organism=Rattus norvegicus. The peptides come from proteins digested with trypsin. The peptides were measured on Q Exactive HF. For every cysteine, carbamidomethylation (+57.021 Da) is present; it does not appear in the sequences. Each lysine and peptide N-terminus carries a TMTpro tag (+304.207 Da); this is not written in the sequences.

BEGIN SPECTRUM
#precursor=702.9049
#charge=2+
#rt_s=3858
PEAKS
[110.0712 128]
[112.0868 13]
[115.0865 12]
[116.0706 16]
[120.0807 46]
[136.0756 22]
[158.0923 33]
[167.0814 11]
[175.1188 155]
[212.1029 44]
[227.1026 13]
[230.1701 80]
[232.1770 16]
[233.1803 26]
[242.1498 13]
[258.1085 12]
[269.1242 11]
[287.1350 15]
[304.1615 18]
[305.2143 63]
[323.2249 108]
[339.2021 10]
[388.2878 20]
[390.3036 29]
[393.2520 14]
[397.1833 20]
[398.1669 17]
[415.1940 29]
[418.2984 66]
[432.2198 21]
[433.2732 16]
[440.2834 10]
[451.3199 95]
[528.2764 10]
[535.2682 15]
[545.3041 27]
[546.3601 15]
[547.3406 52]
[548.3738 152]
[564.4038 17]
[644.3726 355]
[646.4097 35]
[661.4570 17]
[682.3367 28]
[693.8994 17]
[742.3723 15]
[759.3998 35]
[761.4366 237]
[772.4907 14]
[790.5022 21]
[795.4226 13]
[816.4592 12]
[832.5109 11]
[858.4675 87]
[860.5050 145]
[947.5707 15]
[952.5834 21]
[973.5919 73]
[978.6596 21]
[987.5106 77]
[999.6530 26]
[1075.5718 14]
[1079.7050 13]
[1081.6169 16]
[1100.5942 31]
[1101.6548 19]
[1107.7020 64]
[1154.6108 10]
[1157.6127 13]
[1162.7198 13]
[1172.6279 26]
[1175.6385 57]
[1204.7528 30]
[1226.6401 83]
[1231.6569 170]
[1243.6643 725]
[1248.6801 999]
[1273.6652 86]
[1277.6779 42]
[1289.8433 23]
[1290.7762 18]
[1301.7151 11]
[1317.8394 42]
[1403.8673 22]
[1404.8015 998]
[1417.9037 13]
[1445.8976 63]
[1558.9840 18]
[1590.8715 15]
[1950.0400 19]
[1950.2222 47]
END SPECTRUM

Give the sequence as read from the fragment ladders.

Precursor (2+) at m/z 702.9049: neutral mass 1403.795 Da.

Take water plus a proton (19.018) as the start and read the y series from the C-terminus:
y1 175.1188: +156.1010 = R
y2 304.1615: +129.0427 = E
y3 432.2198: +128.0583 = Q
y4 545.3041: +113.0843 = L/I
y5 644.3726: +99.0685 = V
y6 759.3998: +115.0272 = D
y7 858.4675: +99.0677 = V
y8 987.5106: +129.0431 = E
Difference between MH+ and the last y ion: 417.29 = L/I with the terminal +304.21

b series, N-terminal residue first, counted from a proton (1.007):
b1 418.2984: +417.2911 = L/I with the terminal +304.21
b2 547.3406: +129.0422 = E
b3 646.4097: +99.0691 = V
b4 761.4366: +115.0269 = D
b5 860.5050: +99.0684 = V
b6 973.5919: +113.0869 = L/I
b7 1101.6548: +128.0629 = Q
End of the b ladder to MH+ - H2O: 285.14 = tentatively E + R, or V + W, order unknown

Matched peptide: LEVDVIQER. Calculated mass: 1403.794 Da. The ladders do not distinguish L from I.

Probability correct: 0.99
What each peak is: 1404.8015 -> parent, 644.3726 -> y5, 761.4366 -> b4, 175.1188 -> y1, 860.5050 -> b5, 858.4675 -> y7, 987.5106 -> y8, 973.5919 -> b6, 418.2984 -> b1, 305.2143 -> tag ion, 547.3406 -> b2, 646.4097 -> b3, 759.3998 -> y6, 158.0923 -> y1-NH3, 415.1940 -> y3-NH3, 390.3036 -> a1, 545.3041 -> y4, 432.2198 -> y3, 1101.6548 -> b7, 304.1615 -> y2, 693.8994 -> parent-H2O 2+, 742.3723 -> y6-NH3, 287.1350 -> y2-NH3, 112.0868 -> imm(R-NH3), 832.5109 -> a5, 528.2764 -> y4-NH3